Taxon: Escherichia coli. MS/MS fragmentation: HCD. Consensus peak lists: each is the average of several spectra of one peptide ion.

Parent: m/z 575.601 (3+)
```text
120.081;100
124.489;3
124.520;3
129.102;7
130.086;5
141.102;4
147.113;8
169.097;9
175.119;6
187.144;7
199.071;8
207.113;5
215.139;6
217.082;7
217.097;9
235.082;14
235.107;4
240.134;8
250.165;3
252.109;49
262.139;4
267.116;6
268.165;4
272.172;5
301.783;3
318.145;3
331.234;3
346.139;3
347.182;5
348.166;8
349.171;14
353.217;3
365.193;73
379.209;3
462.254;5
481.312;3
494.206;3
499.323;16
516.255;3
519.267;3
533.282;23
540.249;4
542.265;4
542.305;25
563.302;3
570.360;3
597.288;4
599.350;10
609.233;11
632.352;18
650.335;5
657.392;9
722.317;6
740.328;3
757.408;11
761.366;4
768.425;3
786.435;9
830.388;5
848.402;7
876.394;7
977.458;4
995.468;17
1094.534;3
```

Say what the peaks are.
imm. F 120.081 | b3+ 365.193 | b2+ 252.109 | b5+ 533.282 | b6+ 632.352 | y9-H3PO4+ 995.468 | y3+ 349.171 | b2-NH3+ 235.082 | int. PA 169.097 | int. ES-H2O 199.071 | y1+ 147.113 | b3-NH3+ 348.166 | y1-H2O+ 129.102 | y8-H3PO4+ 848.402 | int. ES 217.082 | int. TI-CO 187.144 | int. TI 215.139 | y6+ 650.335 | y1-NH3+ 130.086 | b3-H2O+ 347.182 | y2+ 262.139 | int. PA-CO 141.102 | y7-H2O+ 761.366 | int. PAV 268.165 | y5+ 563.302 | y10-H3PO4+ 1094.534 | b5-NH3+ 516.255

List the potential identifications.
NHIPAVFS(+79.97)ESTISDK
Posterior probability: 99%
Competing matches: none found

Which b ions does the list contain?
b2, b3, b5 and b6.